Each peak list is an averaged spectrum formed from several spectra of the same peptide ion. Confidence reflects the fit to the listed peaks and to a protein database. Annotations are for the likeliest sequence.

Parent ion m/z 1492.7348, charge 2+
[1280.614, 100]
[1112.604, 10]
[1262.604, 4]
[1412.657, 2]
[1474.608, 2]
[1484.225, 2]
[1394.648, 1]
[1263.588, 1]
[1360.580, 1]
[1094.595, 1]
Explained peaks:
1484.23 → precursor-NH3++
Ranked matches:
#1 HAVIHNQSNGSTYTPLQHIHNGQGAFR, 0.60
#2 another sequence or form, 0.40

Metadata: The sample material stems from Escherichia coli. Note that fragmentation was by HCD.